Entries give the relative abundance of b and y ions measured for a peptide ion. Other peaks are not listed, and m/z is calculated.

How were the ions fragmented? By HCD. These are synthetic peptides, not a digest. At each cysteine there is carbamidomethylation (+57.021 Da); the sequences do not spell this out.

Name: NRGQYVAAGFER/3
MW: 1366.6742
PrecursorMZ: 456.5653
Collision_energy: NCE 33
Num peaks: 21
175.119 18 y1
226.119 1 y3²⁺
228.619 3 b4²⁺
271.151 4 b2
290.148 1 y5²⁺
304.162 5 y2
310.151 4 b5²⁺
325.666 1 y6²⁺
328.173 4 b3
359.685 2 b6²⁺
395.204 2 b7²⁺
451.230 9 y3
456.231 61 b4
508.251 57 y4
579.289 54 y5
619.295 91 b5
650.326 100 y6
718.363 17 b6
749.394 6 y7
789.400 13 b7
912.457 1 y8

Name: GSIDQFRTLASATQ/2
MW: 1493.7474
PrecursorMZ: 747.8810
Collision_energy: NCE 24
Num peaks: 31
145.061 1 b2
147.076 67 y1
248.124 100 y2
258.145 2 b3
319.161 17 y3
373.172 5 b4
406.193 25 y4
477.230 15 y5
501.230 3 b5
509.769 2 b9²⁺
545.288 5 b10²⁺
561.799 1 y10²⁺
588.804 8 b11²⁺
590.314 3 y6
619.312 1 y11²⁺
624.323 7 b12²⁺
648.299 3 b6
674.846 23 b13²⁺
675.854 1 y12²⁺
691.362 2 y7
804.400 7 b7
847.463 8 y8
905.448 5 b8
994.532 8 y9
1018.532 24 b9
1089.569 47 b10
1122.590 4 y10
1176.601 24 b11
1237.617 6 y11
1247.638 57 b12
1348.686 32 b13

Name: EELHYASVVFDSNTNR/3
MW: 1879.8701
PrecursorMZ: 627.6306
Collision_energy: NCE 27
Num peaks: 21
175.119 10 y1
289.162 5 y2
296.146 3 y5²⁺
390.210 14 y3
427.194 17 y7²⁺
465.222 6 b8²⁺
476.728 4 y8²⁺
504.252 16 y4
509.235 7 b4
514.756 4 b9²⁺
588.290 8 b10²⁺
591.284 68 y5
672.299 11 b5
706.311 94 y6
743.336 20 b6
830.368 27 b7
853.380 100 y7
929.436 48 b8
952.448 16 y8
1028.505 48 b9
1175.573 3 b10

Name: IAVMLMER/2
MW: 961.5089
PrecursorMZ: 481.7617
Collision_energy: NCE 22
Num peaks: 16
175.119 2 y1
185.128 74 b2
274.647 1 y4²⁺
284.197 26 b3
304.162 4 y2
340.167 2 y5²⁺
389.701 23 y6²⁺
415.237 8 b4
425.220 1 y7²⁺
435.202 21 y3
528.321 3 b5
548.286 44 y4
659.362 1 b6
679.327 72 y5
778.395 100 y6
849.432 41 y7

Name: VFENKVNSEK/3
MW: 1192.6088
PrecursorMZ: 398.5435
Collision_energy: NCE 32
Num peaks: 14
147.113 68 y1
247.144 17 b2
276.155 14 y2
352.701 11 y6²⁺
363.187 35 y3
409.722 46 y7²⁺
474.243 34 y8²⁺
477.230 87 y4
547.777 70 y9²⁺
576.299 100 y5
618.325 10 b5
704.394 43 y6
818.437 73 y7
947.479 17 y8